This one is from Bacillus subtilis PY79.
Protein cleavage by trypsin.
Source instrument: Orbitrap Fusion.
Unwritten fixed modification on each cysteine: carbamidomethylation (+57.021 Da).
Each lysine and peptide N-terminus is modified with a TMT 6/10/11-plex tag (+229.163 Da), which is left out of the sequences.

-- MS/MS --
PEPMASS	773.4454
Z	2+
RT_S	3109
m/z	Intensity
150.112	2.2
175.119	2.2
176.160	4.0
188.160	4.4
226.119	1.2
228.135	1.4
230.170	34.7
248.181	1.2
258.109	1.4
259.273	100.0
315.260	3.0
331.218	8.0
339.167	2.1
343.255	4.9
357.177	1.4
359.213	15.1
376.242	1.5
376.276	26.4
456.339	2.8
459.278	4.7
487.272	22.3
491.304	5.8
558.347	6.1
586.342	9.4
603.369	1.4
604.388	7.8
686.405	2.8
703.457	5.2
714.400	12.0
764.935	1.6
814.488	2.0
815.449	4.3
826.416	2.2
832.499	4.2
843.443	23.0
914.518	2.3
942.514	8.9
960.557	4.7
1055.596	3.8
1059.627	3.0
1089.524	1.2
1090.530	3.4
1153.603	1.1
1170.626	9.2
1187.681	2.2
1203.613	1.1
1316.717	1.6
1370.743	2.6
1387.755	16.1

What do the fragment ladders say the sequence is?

Precursor m/z 773.4454, charge 2+, neutral mass 1544.876 Da.

With water plus a proton (19.018) as the starting point, the y ladder from the C-terminus reads:
y1 376.276: +357.258 = K(+229.16)
y2 491.304: +115.028 = D
y3 604.388: +113.084 = L/I
y4 703.457: +99.069 = V
y5 832.499: +129.042 = E
y6 960.557: +128.058 = Q
y7 1059.627: +99.070 = V
y8 1187.681: +128.054 = Q
Step from the last y ion to MH+: 358.20 = E with the terminal +229.16

b ladder (N-terminus first), start = proton (1.007):
b1 359.213: +358.206 = E with the terminal +229.16
b2 487.272: +128.059 = Q
b3 586.342: +99.070 = V
b4 714.400: +128.058 = Q
b5 843.443: +129.043 = E
b6 942.514: +99.071 = V
b7 1055.596: +113.082 = L/I
b8 1170.626: +115.030 = D
How far from the last b ion to MH+ minus water? 357.25 = K(+229.16)

The matched peptide reads EQVQEVLDK and has a calculated mass of 1544.882 Da. The mass differences alone cannot distinguish L from I.

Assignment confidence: firm
Interpreted peaks: {"int QV": 228.14, "cleaved tag": 230.17, "int QE": 258.11, "a(1)": 331.22, "int VQE-H2O": 339.17, "int VQE": 357.18, "b(1)": 359.21, "y(1)": 376.28, "a(2)": 459.28, "b(2)": 487.27, "y(2)": 491.30, "a(3)": 558.35, "b(3)": 586.34, "y(3)": 604.39, "a(4)": 686.41, "y(4)": 703.46, "b(4)": 714.40, "precursor-NH3²⁺": 764.94, "y(5)-H2O": 814.49, "a(5)": 815.45, "b(5)-NH3": 826.42, "y(5)": 832.50, "b(5)": 843.44, "a(6)": 914.52, "b(6)": 942.51, "y(6)": 960.56, "b(7)": 1055.60, "y(7)": 1059.63, "b(8)-NH3": 1153.60, "b(8)": 1170.63, "y(8)": 1187.68}